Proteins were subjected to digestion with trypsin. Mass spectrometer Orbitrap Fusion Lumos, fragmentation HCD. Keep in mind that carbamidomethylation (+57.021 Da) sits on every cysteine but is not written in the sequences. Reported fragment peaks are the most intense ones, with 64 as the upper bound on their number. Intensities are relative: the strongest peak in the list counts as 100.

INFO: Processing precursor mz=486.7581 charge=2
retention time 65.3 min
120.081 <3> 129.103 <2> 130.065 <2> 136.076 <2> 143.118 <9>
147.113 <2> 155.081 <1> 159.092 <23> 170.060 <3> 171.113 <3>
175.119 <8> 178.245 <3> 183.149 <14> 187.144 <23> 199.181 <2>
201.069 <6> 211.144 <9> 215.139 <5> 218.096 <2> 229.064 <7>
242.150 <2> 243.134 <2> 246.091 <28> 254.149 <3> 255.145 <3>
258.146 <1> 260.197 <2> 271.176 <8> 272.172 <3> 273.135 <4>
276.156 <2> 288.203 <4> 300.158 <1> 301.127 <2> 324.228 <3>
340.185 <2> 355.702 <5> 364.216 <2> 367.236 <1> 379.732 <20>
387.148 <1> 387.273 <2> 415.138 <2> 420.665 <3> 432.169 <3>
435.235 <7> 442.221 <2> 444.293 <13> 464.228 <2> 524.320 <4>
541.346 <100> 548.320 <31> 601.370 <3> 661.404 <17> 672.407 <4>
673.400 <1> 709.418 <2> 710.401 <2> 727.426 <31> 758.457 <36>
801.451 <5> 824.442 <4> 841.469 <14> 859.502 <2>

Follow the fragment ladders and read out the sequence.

The precursor ion at m/z 486.7581 carries charge 2+, so its neutral mass is 971.502 Da.

From a start of water plus a proton (19.018), the y ions read from the C-terminal end:
y1 175.119: +156.101 = R
y2 288.203: +113.084 = L/I
y3 387.273: +99.070 = V
y4 444.293: +57.020 = G
y5 541.346: +97.053 = P
y6 727.426: +186.080 = W
y7 841.469: +114.043 = N
MH+ minus the last y ion: 131.04 = M

From a start of one proton (1.007), the b ions read from the N-terminal end:
b2 246.091: +245.084 = a gap that fits M + N (order open)
b3 432.169: +186.078 = W

Matched peptide: MNWPGVIR. Calculated mass: 971.501 Da. The ladders do not distinguish L from I.

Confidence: firm, 99%
Annotated peaks:
- internal PG, 155.081
- imm(W), 159.092
- y1, 175.119
- a2, 218.096
- b2-NH3, 229.064
- b2, 246.091
- internal PGV, 254.149
- y5 2+, 271.176
- internal NW-CO, 273.135
- y2, 288.203
- internal NW, 301.127
- y6-NH3 2+, 355.702
- y6 2+, 364.216
- internal PGVI, 367.236
- y3, 387.273
- b3, 432.169
- y4, 444.293
- y5-NH3, 524.320
- y5, 541.346
- y6-NH3, 710.401
- y6, 727.426
- y7-NH3, 824.442
- y7, 841.469
Probably mixed in: TLPLLYPR, 2+, precursor 486.80. Ions: b2 215.139, y2 272.172, y3 435.235, y4 548.320, y5 661.404, y6 758.457